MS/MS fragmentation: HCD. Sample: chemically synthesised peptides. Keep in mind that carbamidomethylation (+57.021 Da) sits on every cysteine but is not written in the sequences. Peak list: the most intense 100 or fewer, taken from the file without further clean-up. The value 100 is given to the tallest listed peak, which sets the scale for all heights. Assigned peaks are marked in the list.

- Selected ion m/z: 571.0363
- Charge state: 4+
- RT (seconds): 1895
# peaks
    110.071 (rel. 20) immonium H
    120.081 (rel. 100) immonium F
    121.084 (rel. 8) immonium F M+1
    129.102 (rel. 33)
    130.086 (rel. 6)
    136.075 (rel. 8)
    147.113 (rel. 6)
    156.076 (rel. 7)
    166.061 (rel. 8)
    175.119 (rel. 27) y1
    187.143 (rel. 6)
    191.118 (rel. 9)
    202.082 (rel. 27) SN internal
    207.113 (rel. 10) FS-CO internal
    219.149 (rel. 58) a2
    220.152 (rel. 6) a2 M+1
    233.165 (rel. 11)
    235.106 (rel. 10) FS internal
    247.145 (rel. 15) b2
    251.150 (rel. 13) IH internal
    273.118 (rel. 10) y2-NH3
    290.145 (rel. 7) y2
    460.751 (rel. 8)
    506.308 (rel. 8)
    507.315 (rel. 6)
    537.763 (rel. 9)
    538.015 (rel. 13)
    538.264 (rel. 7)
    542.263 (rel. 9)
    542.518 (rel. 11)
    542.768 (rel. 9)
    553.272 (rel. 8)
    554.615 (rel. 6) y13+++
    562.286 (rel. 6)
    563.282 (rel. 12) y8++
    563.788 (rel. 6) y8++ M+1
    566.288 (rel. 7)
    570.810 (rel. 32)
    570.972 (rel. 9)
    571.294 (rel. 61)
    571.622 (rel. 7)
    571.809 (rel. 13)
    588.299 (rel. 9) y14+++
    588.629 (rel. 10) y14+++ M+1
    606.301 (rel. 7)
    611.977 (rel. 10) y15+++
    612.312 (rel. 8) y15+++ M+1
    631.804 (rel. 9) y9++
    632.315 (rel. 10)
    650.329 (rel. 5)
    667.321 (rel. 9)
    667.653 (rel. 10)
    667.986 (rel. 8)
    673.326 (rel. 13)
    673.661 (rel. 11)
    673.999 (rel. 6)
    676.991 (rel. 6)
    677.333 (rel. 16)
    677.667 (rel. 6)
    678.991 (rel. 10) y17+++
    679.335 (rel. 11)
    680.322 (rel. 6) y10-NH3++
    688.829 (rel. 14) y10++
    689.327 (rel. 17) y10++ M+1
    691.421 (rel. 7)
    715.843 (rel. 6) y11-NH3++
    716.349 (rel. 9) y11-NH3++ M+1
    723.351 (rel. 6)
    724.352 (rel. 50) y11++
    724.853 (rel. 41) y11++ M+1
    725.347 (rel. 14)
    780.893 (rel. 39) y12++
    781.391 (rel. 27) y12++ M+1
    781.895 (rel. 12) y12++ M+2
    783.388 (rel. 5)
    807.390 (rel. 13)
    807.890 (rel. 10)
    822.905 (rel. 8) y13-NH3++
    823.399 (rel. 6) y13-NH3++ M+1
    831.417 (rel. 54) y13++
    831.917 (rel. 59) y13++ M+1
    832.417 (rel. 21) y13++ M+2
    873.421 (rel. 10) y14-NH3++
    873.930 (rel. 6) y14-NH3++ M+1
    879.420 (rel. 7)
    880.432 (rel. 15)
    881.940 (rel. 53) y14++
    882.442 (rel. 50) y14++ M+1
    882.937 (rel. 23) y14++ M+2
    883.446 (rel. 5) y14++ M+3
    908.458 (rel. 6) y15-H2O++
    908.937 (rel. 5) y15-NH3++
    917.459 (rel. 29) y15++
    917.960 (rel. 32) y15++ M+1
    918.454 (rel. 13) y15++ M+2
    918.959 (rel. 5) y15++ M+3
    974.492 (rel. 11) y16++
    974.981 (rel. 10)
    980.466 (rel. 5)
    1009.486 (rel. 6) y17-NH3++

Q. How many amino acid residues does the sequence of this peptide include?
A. It has 19 residues.

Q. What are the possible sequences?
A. VFSNATTIANHWRIHNEDR (0.99)